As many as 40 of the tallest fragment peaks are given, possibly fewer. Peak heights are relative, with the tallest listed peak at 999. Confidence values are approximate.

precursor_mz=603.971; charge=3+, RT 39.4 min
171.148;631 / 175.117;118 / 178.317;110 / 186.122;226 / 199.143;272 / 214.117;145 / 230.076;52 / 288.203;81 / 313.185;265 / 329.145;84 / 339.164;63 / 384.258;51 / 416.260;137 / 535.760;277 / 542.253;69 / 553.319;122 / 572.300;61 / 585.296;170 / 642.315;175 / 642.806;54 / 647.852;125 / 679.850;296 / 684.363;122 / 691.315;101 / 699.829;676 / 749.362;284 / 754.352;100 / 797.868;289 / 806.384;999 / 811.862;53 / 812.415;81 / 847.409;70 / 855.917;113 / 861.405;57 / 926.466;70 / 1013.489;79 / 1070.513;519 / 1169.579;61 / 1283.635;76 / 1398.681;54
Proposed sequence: VVNVDNVGSNQMHQIR, almost certain
Formula: C74H124N26O25S
Calculated monoisotopic mass: 1808.8952 Da
Explained intensity: 85%
Precursor neutral mass: 1808.891 Da
Stretches of unproven order: none
Explained peaks: 175.117 = y1 +R, 288.203 = y2 +I, 416.260 = y3 +Q, 553.319 = y4 +H, 684.363 = y5 +M, 812.415 = y6 +Q, 926.466 = y7 +N, 1013.489 = y8 +S, 1070.513 = y9 +G, 535.760 = y9(2+), 1169.579 = y10 +V, 585.296 = y10(2+), 1283.635 = y11 +N, 642.315 = y11(2+), 699.829 = y12(2+) +D, 749.362 = y13(2+) +V, 806.384 = y14(2+) +N, 855.917 = y15(2+) +V, 199.143 = b2 +VV, 313.185 = b3 +N, 691.315 = y12-NH3(2+), 797.868 = y14-NH3(2+), 847.409 = y15-NH3(2+), 171.148 = a2, 186.122 = VN-CO internal, 214.117 = VN internal, 230.076 = DN internal, 329.145 = NVD internal

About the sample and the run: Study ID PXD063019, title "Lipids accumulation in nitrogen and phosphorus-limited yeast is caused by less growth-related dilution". Organisms in this study: Yarrowia lipolytica and Rhodotorula toruloides. Sample conditions: strain: IFO0880; material: cells; method: label-free data-dependent acquisition, Orbitrap Fusion Lumos. Protease: trypsin. Peptides were fragmented with HCD.